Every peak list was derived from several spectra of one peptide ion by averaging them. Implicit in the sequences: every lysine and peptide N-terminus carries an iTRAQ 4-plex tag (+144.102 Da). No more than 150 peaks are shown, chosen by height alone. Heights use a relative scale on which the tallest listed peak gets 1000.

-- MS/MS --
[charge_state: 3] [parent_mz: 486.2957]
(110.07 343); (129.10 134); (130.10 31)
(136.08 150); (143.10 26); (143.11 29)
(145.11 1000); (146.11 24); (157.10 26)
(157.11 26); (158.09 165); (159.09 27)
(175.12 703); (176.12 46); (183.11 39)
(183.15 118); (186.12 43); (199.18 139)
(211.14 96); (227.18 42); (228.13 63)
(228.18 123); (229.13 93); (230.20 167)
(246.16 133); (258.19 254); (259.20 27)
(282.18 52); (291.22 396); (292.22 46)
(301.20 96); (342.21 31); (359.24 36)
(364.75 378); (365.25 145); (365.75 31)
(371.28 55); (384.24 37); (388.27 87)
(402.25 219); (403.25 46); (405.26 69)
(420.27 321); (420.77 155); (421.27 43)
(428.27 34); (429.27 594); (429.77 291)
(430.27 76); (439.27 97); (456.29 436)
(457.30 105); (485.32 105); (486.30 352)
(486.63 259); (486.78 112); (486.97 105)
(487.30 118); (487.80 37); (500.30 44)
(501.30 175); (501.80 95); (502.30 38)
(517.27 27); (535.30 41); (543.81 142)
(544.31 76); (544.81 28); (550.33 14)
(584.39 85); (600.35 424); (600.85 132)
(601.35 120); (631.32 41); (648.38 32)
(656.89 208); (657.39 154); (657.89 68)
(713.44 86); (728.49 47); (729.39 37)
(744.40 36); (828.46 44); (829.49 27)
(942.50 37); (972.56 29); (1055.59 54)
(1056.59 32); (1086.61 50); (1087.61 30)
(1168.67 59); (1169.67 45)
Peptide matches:
1. LLNDEKPLAR (confidence 99%)
Chemical formula: C59[13C]6H113N17[15N]2O18
Explained intensity: 72%
Bond coverage: 9 of 9
Peak identities: 175.12 = y1, 246.16 = y2, 359.24 = y3, 456.29 = y4, 728.49 = y5, 364.75 = y5++, 429.27 = y6++, 972.56 = y7, 1086.61 = y8, 543.81 = y8++, 258.19 = b1, 371.28 = b2, 600.35 = b4, 729.39 = b5, 501.30 = b6++, 157.11 = y1-H2O, 158.09 = y1-NH3, 229.13 = y2-NH3, 342.21 = y3-NH3, 439.27 = y4-NH3, 420.27 = y6-H2O++, 535.30 = y8-NH3++, 230.20 = a1, 486.30 = p+++, 183.15 = internal PL-CO, 211.14 = internal PL, 228.13 = internal LN, 282.18 = internal PLA, 384.24 = internal EK-H2O, 402.25 = internal EK, 517.27 = internal DEK, 631.32 = internal NDEK, 145.11 = intact tag, 146.11 = intact tag M+1, 176.12 = y1 M+1, 259.20 = b1 M+1, 365.25 = y5++ M+1, 365.75 = y5++ M+2, 403.25 = internal EK M+1, 420.77 = y6-H2O++ M+1, 421.27 = y6-H2O++ M+2, 429.77 = y6++ M+1, 430.27 = y6++ M+2, 457.30 = y4 M+1, 486.63 = p+++ M+1, 486.97 = p+++ M+2, 487.30 = p+++ M+3, 501.80 = b6++ M+1, 502.30 = b6++ M+2, 544.31 = y8++ M+1, 544.81 = y8++ M+2, 601.35 = b4 M+1, 1087.61 = y8 M+1

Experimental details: This one is from Plasmodium falciparum. Peptide fragmentation: HCD.